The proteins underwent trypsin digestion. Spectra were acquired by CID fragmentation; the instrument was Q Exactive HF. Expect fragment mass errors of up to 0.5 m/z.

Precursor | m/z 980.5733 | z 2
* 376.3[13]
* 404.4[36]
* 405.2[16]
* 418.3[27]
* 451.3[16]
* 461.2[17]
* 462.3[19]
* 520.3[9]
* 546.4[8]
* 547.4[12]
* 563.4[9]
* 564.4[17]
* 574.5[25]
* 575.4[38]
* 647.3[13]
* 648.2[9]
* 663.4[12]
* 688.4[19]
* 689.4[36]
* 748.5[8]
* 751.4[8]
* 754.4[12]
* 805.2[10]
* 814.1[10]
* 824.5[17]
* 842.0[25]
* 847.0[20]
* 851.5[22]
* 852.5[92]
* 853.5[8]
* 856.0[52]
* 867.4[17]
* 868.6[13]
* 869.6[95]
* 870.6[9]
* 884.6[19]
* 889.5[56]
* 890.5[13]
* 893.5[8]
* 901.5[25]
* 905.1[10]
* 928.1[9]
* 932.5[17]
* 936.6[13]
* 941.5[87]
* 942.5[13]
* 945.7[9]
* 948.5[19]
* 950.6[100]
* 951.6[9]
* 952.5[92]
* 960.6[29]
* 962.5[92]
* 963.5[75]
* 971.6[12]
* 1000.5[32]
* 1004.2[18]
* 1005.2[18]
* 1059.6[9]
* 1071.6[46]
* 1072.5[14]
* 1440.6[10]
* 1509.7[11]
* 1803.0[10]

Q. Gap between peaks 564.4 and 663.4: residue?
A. The observed gap, 99.0, agrees with the residue mass of valine (V), 99.1.

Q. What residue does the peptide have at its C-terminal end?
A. Lysine, symbol K.

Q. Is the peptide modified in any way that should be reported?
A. Yes: a TMTpro tag on the N-terminus and a TMTpro tag on K12.

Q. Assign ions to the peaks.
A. 451.3 y1 +K[+304.2071], 564.4 y2 +L, 663.4 y3 +V, 889.5 y5 +PE, 960.6 y6 +A, 1059.6 y7 +V, 754.4 b4, 901.5 b5 +F, 1000.5 b6 +V, 1071.6 b7 +A, 1509.7 b11, 546.4 y2-H2O, 547.4 y2-NH3, 884.6 b5-NH3, 971.6 parent-H2O²⁺, 890.5 y5 M+1, 1072.5 b7 M+1

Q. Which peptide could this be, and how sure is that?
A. [+304.2071]-YTANFVAPEVLK[+304.2071]
Assignment confidence: 0.99
Other contenders: none

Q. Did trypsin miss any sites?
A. Missed sites: 0.

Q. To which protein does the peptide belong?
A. Ribosomal protein S6 kinase alpha-1 (RPS6KA1, Q15418), residues 576 to 587 (other genes whose proteins hold it: 2).

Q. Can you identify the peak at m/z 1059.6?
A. Identity of m/z 1059.6: y7 - the last 7 residues (VAPEVLK), charge 1+.

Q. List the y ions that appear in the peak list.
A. y1, y2, y3, y5, y6 and y7.